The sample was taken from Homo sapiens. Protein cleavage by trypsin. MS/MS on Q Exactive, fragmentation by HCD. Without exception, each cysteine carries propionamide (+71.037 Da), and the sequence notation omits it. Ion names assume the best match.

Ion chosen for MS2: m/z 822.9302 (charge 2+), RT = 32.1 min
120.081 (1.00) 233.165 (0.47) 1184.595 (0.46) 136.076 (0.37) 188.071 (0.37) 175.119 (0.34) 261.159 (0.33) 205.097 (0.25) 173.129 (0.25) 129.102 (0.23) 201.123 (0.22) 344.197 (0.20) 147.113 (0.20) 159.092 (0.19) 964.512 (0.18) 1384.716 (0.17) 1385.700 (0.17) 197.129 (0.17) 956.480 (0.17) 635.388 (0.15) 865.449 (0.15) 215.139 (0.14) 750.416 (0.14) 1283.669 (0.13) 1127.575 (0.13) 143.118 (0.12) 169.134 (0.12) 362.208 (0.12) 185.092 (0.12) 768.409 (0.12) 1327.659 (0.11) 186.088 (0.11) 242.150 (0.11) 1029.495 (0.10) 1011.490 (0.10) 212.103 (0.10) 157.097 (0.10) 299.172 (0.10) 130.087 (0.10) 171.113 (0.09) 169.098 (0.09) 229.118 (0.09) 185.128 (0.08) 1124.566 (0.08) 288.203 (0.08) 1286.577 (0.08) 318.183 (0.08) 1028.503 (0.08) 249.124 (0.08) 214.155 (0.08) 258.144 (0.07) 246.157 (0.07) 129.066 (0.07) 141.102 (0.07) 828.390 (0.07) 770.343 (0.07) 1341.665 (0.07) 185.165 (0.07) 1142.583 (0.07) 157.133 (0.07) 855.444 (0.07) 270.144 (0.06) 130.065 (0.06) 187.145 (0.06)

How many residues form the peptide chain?
Length: 15 residues.

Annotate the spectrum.
120.081,F immonium
157.097,a2
159.092,W immonium
185.092,b2
205.097,y1
299.172,LQG internal
318.183,y2
344.197,PVF internal
768.409,b7
855.444,b8
1011.490,b10-18
1029.495,b10
1124.566,b11-18
1127.575,y10
1142.583,b11
1327.659,b13

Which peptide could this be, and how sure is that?
SPVFSHLSSSLQGLW 0.90

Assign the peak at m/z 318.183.
The signal at m/z 318.183 corresponds to y2, namely the last 2 residues (LW), charge 1+.